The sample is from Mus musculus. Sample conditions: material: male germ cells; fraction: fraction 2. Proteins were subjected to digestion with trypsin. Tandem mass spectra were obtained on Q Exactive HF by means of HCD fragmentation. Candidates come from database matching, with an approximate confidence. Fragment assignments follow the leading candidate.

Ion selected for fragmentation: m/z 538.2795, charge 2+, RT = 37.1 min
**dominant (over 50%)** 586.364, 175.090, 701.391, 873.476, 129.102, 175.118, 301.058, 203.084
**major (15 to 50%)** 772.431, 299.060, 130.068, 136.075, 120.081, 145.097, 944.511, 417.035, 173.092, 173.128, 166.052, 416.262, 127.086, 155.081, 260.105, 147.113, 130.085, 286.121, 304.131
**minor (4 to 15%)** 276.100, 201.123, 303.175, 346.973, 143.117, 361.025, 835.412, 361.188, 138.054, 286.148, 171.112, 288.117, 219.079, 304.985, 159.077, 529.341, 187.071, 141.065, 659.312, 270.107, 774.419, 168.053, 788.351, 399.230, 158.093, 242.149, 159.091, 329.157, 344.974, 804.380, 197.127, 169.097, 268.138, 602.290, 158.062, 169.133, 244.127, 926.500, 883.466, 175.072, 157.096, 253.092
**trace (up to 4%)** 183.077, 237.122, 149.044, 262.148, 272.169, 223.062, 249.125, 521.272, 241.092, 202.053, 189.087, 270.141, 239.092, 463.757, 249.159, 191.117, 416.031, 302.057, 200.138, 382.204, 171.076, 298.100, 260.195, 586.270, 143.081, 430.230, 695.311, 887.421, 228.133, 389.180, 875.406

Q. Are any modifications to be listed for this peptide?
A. No reportable modification.

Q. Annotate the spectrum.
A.
175.118,y1
303.175,y2
416.262,y3
529.341,y4
586.364,y5
701.391,y6
772.431,y7
873.476,y8
944.511,y9
203.084,b2
304.131,b3
158.093,y1-17
286.148,y2-17
399.230,y3-17
926.500,y9-18
463.757,y9-18^2
286.121,b3-18
175.090,a2
143.117,int. GL-28
145.097,int. AT-28
155.081,int. AT-18
159.077,int. AD-28
171.112,int. GL
173.092,int. AT
187.071,int. AD
242.149,int. IQ
244.127,int. ATA
270.107,int. TAD-18
288.117,int. TAD

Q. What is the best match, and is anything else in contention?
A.
#1 MATADGLIQR: secure

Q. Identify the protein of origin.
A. Neutral alpha-glucosidase AB (Ganab, Q8BHN3), residues 581 to 590.

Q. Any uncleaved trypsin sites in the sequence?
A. Missed cleavages: none.

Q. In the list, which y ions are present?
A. y1, y2, y3, y4, y5, y6, y7, y8 and y9.